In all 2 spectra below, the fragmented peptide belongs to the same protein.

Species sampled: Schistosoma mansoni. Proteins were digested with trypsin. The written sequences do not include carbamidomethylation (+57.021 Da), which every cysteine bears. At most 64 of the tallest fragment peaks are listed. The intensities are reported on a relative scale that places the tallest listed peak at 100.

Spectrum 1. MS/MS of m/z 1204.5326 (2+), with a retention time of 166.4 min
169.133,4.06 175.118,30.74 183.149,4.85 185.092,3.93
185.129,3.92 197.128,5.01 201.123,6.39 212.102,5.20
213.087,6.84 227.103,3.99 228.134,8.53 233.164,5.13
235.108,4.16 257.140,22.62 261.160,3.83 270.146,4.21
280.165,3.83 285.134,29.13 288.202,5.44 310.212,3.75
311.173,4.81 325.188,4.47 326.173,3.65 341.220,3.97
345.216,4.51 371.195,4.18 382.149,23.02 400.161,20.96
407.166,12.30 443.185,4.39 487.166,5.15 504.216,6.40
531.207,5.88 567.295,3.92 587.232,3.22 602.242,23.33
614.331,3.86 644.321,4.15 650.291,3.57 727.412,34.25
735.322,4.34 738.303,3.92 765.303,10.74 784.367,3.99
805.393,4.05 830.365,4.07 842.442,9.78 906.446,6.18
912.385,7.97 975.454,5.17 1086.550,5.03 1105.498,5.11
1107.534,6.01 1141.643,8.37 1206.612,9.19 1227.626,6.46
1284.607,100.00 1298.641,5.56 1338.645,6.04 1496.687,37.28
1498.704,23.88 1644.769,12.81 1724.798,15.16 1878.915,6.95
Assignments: 175.118 [y1]; 614.331 [y4]; 727.412 [y5]; 842.442 [y6]; 1284.607 [y10]; 1496.687 [y12]; 285.134 [b2]; 400.161 [b3]; 531.207 [b4]; 602.242 [b5]; 765.303 [b6]; 912.385 [b7]; 382.149 [b3-H2O]; 257.140 [a2]; 185.092 [PD-CO internal]; 213.087 [PD internal]; 235.108 [AY internal]
Peptide: HFDMAYFPDPTEDDIYIYR (prob. 99%)

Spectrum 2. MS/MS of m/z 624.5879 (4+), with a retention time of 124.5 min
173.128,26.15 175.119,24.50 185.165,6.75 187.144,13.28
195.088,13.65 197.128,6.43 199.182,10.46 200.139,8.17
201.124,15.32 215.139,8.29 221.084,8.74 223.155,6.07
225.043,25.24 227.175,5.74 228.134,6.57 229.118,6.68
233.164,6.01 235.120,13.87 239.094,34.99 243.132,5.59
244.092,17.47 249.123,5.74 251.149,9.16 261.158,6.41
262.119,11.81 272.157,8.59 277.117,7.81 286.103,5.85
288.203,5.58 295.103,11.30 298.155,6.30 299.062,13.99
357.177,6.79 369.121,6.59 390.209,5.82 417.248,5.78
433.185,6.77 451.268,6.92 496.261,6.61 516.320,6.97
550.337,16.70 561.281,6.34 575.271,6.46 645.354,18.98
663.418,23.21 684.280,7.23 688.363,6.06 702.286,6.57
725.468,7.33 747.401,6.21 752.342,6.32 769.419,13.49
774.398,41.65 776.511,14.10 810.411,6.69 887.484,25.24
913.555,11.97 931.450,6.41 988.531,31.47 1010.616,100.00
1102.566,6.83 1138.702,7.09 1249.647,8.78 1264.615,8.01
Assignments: 175.119 [y1]; 288.203 [y2]; 451.268 [y3]; 550.337 [y4]; 663.418 [y5]; 776.511 [y6]; 913.555 [y7]; 1010.616 [y8]; 1138.702 [y9]; 702.286 [b6]; 774.398 [b19³⁺]; 684.280 [b6-H2O]; 357.177 [IEN internal]
Peptide: QSHTM(+15.99)TIENLWKPHLIVYIR (prob. 99%)

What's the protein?
Putative nadh-ubiquinone oxidoreductase 42 kD subunit (G4VN60).

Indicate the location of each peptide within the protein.
HFDMAYFPDPTEDDIYIYR (90-108), QSHTMTIENLWKPHLIVYIR (208-227).

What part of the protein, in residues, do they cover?
The peptides include 39 of the 418 residues of the protein (9%).